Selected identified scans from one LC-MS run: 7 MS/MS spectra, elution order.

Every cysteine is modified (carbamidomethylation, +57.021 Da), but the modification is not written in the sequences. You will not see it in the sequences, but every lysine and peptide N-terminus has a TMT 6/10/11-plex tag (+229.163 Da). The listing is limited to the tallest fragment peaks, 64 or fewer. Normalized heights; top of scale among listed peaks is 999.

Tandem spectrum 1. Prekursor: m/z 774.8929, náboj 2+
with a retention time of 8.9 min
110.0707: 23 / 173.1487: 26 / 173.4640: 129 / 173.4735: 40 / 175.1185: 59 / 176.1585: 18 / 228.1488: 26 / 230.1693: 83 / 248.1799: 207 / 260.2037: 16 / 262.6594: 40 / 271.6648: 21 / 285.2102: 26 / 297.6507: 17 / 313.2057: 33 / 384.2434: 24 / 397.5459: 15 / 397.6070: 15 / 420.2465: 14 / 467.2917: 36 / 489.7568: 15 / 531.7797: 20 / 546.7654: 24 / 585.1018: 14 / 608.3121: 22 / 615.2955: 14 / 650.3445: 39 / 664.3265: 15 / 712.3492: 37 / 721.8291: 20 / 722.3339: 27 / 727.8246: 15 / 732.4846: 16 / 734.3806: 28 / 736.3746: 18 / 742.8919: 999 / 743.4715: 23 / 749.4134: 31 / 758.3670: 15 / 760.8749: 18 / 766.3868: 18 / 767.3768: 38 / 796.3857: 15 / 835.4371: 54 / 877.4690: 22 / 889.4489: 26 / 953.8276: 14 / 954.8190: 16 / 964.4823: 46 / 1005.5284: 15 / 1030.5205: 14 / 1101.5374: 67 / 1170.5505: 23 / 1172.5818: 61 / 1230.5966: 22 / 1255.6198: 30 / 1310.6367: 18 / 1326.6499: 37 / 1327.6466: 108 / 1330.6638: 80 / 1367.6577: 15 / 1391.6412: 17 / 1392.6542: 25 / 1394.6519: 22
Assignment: M[+15.9949]AHEVQQGFTR
Certainty: 90%
Modified residues: oxidation on M1
Elemental formula: C63[13C]4H106N19[15N]O20S
Monoisotopic mass: 1547.7718 Da
Bond coverage: 7 of 10
Precursor neutral mass: 1547.771 Da
Residues the ladder does not order: Q7-T10
Identified fragments:
110.07 → immonium H
175.12 → y(1)
230.17 → cleaved tag
384.24 → b(2)-CH4SO
420.25 → a(2)
608.31 → y(5)
650.34 → b(4)-CH4SO
736.37 → y(6)
742.89 → precursor-CH4SO^2
749.41 → b(5)-CH4SO
766.39 → precursor-NH3^2
835.44 → y(7)
877.47 → b(6)-CH4SO
964.48 → y(8)
1005.53 → b(7)-CH4SO
1101.54 → y(9)
1172.58 → y(10)
1255.62 → b(9)-H2O

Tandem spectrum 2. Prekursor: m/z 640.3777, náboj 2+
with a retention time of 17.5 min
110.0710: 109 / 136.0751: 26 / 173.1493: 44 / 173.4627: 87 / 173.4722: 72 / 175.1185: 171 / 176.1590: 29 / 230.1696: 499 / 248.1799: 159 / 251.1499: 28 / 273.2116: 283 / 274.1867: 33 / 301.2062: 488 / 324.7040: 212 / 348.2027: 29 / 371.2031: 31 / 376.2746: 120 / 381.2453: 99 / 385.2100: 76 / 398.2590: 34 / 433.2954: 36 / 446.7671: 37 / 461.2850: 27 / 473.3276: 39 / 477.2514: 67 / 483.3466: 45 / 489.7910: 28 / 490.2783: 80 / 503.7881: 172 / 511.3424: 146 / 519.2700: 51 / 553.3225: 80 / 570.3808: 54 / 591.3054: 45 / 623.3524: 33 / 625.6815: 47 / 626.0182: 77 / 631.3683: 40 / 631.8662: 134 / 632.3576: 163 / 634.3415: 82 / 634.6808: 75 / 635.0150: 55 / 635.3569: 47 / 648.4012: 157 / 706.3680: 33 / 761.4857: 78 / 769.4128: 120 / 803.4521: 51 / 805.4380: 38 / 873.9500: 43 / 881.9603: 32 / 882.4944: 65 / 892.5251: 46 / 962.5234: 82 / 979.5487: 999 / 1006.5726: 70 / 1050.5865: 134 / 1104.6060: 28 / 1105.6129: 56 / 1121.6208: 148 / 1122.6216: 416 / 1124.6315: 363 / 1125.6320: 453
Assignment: APIHLMNVR
Certainty: 99%
Modified residues: only the fixed ones
Elemental formula: C54[13C]4H99N16[15N]O13S
Monoisotopic mass: 1278.7434 Da
Bond coverage: 8 of 8
Precursor neutral mass: 1278.741 Da
Residues the ladder does not order: none
Identified fragments:
110.07 → immonium H
175.12 → y(1)
230.17 → cleaved tag
251.15 → internal IH
273.21 → a(1)
274.19 → y(2)
301.21 → b(1)
324.70 → b(4)^2
348.20 → internal PIH
371.20 → y(3)-NH3
381.25 → b(5)^2
385.21 → y(6)^2
398.26 → b(2)
446.77 → b(6)^2
461.29 → internal PIHL
483.35 → a(3)
490.28 → y(8)^2
503.79 → b(7)^2
511.34 → b(3)
519.27 → y(4)
553.32 → b(8)^2
631.37 → precursor-H2O^2
631.87 → precursor-NH3^2
632.36 → y(5)
648.40 → b(4)
706.37 → internal PIHLMN
761.49 → b(5)
769.41 → y(6)
882.49 → y(7)
892.53 → b(6)
962.52 → y(8)-NH3
979.55 → y(8)
1006.57 → b(7)

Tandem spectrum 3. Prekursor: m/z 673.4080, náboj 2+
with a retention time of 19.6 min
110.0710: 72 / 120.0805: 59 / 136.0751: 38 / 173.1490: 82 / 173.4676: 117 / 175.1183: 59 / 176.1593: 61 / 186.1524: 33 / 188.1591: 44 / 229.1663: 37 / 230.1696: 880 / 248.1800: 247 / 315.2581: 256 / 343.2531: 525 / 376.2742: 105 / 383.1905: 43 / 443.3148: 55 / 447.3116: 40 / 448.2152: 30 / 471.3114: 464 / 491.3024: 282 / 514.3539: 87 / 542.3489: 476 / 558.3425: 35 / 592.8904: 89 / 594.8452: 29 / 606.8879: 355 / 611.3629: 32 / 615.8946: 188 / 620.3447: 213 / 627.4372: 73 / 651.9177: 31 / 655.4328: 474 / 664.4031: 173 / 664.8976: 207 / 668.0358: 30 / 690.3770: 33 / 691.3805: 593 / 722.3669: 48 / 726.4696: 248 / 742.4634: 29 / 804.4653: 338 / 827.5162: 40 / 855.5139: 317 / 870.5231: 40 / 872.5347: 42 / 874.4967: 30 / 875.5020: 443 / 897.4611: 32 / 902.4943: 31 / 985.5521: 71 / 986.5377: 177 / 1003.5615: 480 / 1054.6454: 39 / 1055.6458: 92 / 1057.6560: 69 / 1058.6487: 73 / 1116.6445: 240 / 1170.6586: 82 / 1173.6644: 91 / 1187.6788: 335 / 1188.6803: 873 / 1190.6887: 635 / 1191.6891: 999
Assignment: LQAIAEKD
Certainty: 99%
Modified residues: only the fixed ones
Elemental formula: C54[13C]8H106N12[15N]2O18
Monoisotopic mass: 1344.8019 Da
Bond coverage: 7 of 7
Precursor neutral mass: 1344.801 Da
Residues the ladder does not order: none
Identified fragments:
230.17 → cleaved tag
315.26 → a(1)
343.25 → b(1)
443.31 → a(2)
471.31 → b(2)
491.30 → y(2)
514.35 → a(3)
542.35 → b(3)
558.34 → internal AEK
606.89 → b(7)^2
620.34 → y(3)
627.44 → a(4)
655.43 → b(4)
664.40 → precursor-H2O^2
664.90 → precursor-NH3^2
691.38 → y(4)
726.47 → b(5)
804.47 → y(5)
827.52 → a(6)
855.51 → b(6)
875.50 → y(6)
985.55 → y(7)-H2O
986.54 → y(7)-NH3
1003.56 → y(7)

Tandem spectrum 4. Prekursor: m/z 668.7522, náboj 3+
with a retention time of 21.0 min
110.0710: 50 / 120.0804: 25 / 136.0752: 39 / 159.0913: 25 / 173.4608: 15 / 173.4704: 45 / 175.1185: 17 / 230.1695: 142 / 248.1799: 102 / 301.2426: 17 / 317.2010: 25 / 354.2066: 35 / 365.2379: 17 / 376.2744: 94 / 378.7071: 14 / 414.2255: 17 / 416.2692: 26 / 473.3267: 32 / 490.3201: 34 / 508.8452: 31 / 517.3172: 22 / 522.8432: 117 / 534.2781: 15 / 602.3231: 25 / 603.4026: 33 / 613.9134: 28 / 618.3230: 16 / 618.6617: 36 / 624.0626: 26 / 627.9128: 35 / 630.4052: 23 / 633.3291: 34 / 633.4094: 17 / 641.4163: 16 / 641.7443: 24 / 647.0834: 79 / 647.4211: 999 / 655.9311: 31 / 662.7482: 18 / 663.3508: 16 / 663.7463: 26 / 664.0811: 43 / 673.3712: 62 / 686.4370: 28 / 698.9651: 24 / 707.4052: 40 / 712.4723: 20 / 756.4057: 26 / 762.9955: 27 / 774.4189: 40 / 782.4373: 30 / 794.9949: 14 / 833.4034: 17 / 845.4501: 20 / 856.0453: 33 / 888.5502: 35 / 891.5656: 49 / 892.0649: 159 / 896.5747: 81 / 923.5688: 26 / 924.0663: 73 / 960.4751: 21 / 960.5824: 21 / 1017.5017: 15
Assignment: SVTIGKPLM[+15.9949]INK
Certainty: 90%
Modified residues: oxidation on M9
Elemental formula: C82[13C]12H165N18[15N]3O23S
Monoisotopic mass: 2003.2422 Da
Bond coverage: 9 of 11
Precursor neutral mass: 2003.235 Da
Residues the ladder does not order: G5-K6, P7-L8
Identified fragments:
230.17 → cleaved tag
317.20 → b(1)
376.27 → y(1)
416.27 → b(2)
490.32 → y(2)
517.32 → b(3)
522.84 → b(6)^2
603.40 → y(3)
627.91 → b(8)^2
630.41 → b(4)
647.42 → precursor-CH4SO^3
662.75 → precursor-H2O^3
686.44 → y(4)-CH4SO
763.00 → y(10)-CH4SO^2
794.99 → y(10)^2
896.57 → y(6)-CH4SO
960.58 → y(6)

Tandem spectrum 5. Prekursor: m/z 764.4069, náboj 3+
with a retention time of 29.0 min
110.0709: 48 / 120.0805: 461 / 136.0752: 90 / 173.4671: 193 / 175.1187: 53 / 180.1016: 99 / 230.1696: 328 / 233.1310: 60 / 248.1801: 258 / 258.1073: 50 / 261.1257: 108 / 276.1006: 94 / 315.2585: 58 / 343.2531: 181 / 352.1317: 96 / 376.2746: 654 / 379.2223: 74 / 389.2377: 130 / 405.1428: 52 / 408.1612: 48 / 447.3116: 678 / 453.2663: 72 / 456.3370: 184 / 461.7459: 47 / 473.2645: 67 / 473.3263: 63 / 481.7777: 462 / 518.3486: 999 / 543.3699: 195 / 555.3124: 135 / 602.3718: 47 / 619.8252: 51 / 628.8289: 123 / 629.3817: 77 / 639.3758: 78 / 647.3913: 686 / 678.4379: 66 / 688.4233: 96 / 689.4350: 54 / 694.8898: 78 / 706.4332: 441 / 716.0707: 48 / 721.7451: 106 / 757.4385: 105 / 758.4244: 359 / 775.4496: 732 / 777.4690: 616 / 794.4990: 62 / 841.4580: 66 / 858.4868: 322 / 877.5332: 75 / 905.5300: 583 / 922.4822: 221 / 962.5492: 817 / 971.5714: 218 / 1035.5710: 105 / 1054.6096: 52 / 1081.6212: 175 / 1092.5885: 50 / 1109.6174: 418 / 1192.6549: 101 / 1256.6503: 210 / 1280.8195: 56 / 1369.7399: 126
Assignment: IISYAQGFM[+15.9949]LM[+15.9949]QEAAK
Certainty: 99%
Modified residues: oxidation on M9 and oxidation on M11
Elemental formula: C97[13C]8H169N21[15N]2O29S2
Monoisotopic mass: 2290.2107 Da
Bond coverage: 15 of 15
Precursor neutral mass: 2290.199 Da
Residues the ladder does not order: none
Identified fragments:
120.08 → immonium F
136.08 → immonium Y
230.17 → cleaved tag
233.13 → internal M[+15.9949]L-CO
258.11 → internal QE
261.13 → internal M[+15.9949]L
276.10 → internal M[+15.9949]Q
315.26 → a(1)
343.25 → b(1)
352.13 → internal GFM[+15.9949]
376.27 → y(1)
379.22 → y(5)-H2O^2
405.14 → internal M[+15.9949]QE
408.16 → internal M[+15.9949]LM[+15.9949]
447.31 → y(2)
456.34 → b(2)
461.75 → y(6)^2
518.35 → y(3)
543.37 → b(3)
629.38 → y(4)-H2O
647.39 → y(4)
678.44 → a(4)
688.42 → b(4)-H2O
706.43 → b(4)
757.44 → y(5)-H2O
758.42 → y(5)-NH3
775.45 → y(5)
777.47 → b(5)
858.49 → y(6)-CH4SO
877.53 → a(6)
905.53 → b(6)
922.48 → y(6)
962.55 → b(7)
971.57 → y(7)-CH4SO
1035.57 → y(7)
1081.62 → a(8)
1092.59 → b(8)-NH3
1109.62 → b(8)
1192.65 → b(9)-CH4SO
1256.65 → b(9)
1369.74 → b(10)

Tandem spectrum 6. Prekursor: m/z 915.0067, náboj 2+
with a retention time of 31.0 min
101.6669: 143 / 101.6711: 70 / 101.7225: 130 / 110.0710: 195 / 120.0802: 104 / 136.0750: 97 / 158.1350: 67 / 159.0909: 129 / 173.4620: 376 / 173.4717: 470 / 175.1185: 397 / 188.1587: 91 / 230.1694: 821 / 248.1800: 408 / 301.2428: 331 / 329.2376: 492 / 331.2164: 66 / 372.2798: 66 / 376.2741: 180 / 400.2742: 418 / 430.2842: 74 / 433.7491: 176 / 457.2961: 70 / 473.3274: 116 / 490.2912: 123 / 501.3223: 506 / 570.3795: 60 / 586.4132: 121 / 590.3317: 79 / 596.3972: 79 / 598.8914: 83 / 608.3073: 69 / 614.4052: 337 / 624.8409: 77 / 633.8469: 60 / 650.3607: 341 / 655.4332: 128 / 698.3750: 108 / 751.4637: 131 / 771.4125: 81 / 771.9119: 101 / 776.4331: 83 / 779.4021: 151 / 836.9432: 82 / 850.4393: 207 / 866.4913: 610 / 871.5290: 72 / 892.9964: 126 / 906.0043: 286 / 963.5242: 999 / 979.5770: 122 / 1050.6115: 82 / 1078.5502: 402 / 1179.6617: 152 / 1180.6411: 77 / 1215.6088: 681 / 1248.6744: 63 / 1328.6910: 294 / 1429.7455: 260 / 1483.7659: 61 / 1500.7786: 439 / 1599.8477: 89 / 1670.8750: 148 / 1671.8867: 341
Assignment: VATLHDLAESFQLR
Certainty: 99%
Modified residues: only the fixed ones
Elemental formula: C79[13C]4H134N21[15N]O24
Monoisotopic mass: 1828.0046 Da
Bond coverage: 12 of 13
Precursor neutral mass: 1827.999 Da
Residues the ladder does not order: F11-Q12
Identified fragments:
110.07 → immonium H
120.08 → immonium F
175.12 → y(1)
230.17 → cleaved tag
301.24 → a(1)
329.24 → b(1)
372.28 → a(2)
400.27 → b(2)
473.33 → a(3)
490.29 → b(7)^2
501.32 → b(3)
586.41 → a(4)
590.33 → b(9)^2
596.40 → b(4)-H2O
608.31 → y(10)^2
614.41 → b(4)
624.84 → b(10)-H2O^2
633.85 → b(10)^2
650.36 → y(5)
698.38 → b(11)-H2O^2
751.46 → b(5)
771.41 → b(12)^2
771.91 → b(12)^2 13C
779.40 → y(6)
850.44 → y(7)
866.49 → b(6)
906.00 → precursor-H2O^2
963.52 → y(8)
979.58 → b(7)
1050.61 → b(8)
1078.55 → y(9)
1179.66 → b(9)
1215.61 → y(10)
1248.67 → b(10)-H2O
1328.69 → y(11)
1429.75 → y(12)
1500.78 → y(13)

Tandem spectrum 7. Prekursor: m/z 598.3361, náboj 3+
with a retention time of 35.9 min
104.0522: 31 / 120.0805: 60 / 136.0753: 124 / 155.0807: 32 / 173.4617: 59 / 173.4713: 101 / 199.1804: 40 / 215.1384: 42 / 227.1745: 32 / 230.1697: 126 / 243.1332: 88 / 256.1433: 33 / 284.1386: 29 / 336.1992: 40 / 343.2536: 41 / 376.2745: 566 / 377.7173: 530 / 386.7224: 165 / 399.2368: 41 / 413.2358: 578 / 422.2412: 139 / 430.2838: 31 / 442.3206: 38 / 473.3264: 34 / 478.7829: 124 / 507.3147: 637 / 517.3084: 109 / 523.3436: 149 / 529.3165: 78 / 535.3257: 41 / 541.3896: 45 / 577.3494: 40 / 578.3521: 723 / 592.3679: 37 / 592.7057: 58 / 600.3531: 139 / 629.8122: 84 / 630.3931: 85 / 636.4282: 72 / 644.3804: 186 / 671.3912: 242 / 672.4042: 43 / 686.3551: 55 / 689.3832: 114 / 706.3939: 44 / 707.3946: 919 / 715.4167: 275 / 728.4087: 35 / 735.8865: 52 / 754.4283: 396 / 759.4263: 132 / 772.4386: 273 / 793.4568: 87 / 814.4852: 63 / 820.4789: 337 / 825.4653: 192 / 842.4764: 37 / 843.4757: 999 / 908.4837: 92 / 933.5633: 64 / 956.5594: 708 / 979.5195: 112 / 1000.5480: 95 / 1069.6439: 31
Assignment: TVVDAVADYLTQIR
Certainty: 90%
Modified residues: only the fixed ones
Elemental formula: C77[13C]4H134N19[15N]O25
Monoisotopic mass: 1791.9934 Da
Bond coverage: 8 of 13
Precursor neutral mass: 1791.986 Da
Residues the ladder does not order: T1-V2, V3-D4, T11-R14
Identified fragments:
136.08 → immonium Y
230.17 → cleaved tag
399.24 → y(3)-NH3
430.28 → b(2)
517.31 → y(4)
630.39 → y(5)
644.38 → b(4)
715.42 → b(5)
793.46 → y(6)
814.49 → b(6)
908.48 → y(7)
979.52 → y(8)
1000.55 → b(8)

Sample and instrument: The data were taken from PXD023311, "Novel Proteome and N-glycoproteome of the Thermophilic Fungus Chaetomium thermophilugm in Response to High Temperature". The specimen is from Thermochaetoides thermophila. The sample: strain: CGMCC 3.17990; material: mycelium; medium: CCM medium; time: 3 days growth; temperature: 30, 50 and 55 °C mixed in one TMT set; fraction: 17. Peptides were produced with trypsin as the protease. MS instrument: Q Exactive Plus | fragmentation: HCD.